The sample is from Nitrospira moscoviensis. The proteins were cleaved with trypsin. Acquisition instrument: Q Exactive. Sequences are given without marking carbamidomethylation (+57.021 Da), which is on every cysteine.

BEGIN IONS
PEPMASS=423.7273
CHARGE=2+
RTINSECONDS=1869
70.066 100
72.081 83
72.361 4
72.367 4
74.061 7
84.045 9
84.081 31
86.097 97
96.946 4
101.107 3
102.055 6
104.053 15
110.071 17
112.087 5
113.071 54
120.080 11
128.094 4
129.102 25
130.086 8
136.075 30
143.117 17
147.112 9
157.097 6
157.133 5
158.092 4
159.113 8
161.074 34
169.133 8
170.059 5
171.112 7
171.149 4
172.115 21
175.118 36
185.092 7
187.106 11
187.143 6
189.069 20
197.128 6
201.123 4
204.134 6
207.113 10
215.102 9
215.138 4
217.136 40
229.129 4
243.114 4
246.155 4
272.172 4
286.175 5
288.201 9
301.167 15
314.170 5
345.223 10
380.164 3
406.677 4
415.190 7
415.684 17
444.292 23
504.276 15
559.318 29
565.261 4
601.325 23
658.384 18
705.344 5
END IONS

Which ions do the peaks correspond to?
y1 +R (175.12), y2 +A (246.16), y3 +V (345.22), y4 +V (444.29), y5 +D (559.32), y6 +V (658.38), b2 +GM (189.07), y1-NH3 (158.09), y2-NH3 (229.13), a2 (161.07), internal-VDV (314.17), immonium V (72.08), immonium M (104.05), immonium R-NH3 (112.09)

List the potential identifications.
1) GMVDVVAR 99%

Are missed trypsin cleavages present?
There are none.

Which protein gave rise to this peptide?
Cytochrome c-type biogenesis protein H Ig-like domain-containing protein (NITMOv2_1744, A0A0K2GBB5), residues 104 to 111.